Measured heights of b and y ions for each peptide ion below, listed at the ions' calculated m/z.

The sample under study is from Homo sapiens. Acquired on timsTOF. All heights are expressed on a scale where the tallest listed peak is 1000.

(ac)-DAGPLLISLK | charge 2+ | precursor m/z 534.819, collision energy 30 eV
840.555;1000 = y8, 783.534;684 = y7, 260.197;530 = y2
573.397;462 = y5, 686.481;455 = y6, 383.156;432 = b4
460.313;432 = y4, 609.324;425 = b6, 347.229;259 = y3
496.240;207 = b5

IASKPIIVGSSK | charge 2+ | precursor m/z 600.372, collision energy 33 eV
590.351;1000 = y6, 800.488;981 = y8, 723.476;952 = b7
822.545;923 = b8, 477.267;904 = y5, 703.435;904 = y7
400.255;808 = b4, 1015.615;664 = y10, 378.198;596 = y4
879.566;423 = b9

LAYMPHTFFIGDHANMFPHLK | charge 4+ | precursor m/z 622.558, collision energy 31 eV
763.882;1000 = y13 2+, 837.417;901 = y14 2+, 1004.996;901 = y17 2+
887.940;847 = y15 2+, 494.309;729 = y4, 957.497;712 = y8
260.197;604 = y2, 1152.048;604 = y19 2+, 956.470;559 = y16 2+
1070.516;532 = y18 2+, 713.344;522 = b6, 1266.605;504 = y11
1094.556;450 = y9, 1673.826;369 = y14, 886.460;324 = y7
772.417;225 = y6

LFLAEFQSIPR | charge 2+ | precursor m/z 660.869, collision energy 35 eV
747.415;1000 = y6, 947.495;526 = y8, 261.160;488 = b2
876.457;444 = y7, 1060.579;406 = y9, 600.346;184 = y5
374.244;175 = b3, 385.256;129 = y3, 472.288;129 = y4
574.324;112 = b5, 1207.647;109 = y10, 272.172;84 = y2
721.392;67 = b6, 445.281;56 = b4, 936.483;42 = b8
849.451;37 = b7